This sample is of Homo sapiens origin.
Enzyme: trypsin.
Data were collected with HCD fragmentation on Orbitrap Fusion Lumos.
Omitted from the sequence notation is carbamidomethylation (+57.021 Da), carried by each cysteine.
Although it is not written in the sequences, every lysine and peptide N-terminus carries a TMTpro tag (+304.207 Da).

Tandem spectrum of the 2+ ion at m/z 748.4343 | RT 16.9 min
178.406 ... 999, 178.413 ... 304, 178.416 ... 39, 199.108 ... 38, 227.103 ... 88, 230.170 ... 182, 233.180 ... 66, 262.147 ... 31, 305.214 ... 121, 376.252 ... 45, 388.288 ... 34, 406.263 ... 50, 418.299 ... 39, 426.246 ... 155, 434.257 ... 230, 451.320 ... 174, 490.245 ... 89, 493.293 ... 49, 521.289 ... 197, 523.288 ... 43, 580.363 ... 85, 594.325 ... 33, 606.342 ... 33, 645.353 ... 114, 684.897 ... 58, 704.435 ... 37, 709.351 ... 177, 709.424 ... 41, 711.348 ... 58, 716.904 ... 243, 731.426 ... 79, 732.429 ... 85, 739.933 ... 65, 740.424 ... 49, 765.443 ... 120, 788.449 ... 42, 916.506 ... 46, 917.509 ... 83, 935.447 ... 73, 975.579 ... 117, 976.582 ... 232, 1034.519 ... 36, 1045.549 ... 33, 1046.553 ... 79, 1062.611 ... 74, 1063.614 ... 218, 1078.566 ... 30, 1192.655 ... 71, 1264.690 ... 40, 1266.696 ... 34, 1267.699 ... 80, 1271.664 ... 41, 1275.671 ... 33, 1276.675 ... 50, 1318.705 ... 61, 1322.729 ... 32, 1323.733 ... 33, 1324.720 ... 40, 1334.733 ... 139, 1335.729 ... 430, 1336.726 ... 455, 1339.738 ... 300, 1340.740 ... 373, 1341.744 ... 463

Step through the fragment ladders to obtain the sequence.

Precursor: m/z 748.4343; charge: 2+; neutral mass: 1494.854 Da.

Here is the y series, read from the C-terminus and starting from water plus a proton (19.018):
y1 451.320: +432.302 = K(+304.21)
y2 580.363: +129.043 = E
y4 765.443: +185.080 = a gap (could be A + N, or G + Q, in either order)
y6 975.579: +210.136 = a gap (could be L/I + P, in either order)
y7 1062.611: +87.032 = S
Taking the last y ion from MH+ leaves 433.25 = E with the terminal +304.21

b ions read from the N-terminal end; the starting point is a proton (1.007):
b1 434.257: +433.250 = E with the terminal +304.21
b2 521.289: +87.032 = S
b4 731.426: +210.137 = a gap (could be L/I + P, in either order)
b5 788.449: +57.023 = G
b6 916.506: +128.057 = Q
b7 1045.549: +129.043 = E
From the final b ion to the full peptide (MH+, water subtracted): 432.30 = K(+304.21)

Reading, N- to C-terminus: ES{210.137}GQEK (unresolved stretches are given as masses).

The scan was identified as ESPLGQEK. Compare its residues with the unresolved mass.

210.137 Da is PL, whose residues add up to 210.137.
The whole peptide comes to 1494.854 Da, against 1494.854 measured.

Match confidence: 99%
Peaks accounted for: 305.214 is cleaved tag, 406.263 is a1, 434.257 is b1, 451.320 is y1, 493.293 is a2, 521.289 is b2, 580.363 is y2, 731.426 is b4, 765.443 is y4, 788.449 is b5, 916.506 is b6, 975.579 is y6, 1045.549 is b7, 1062.611 is y7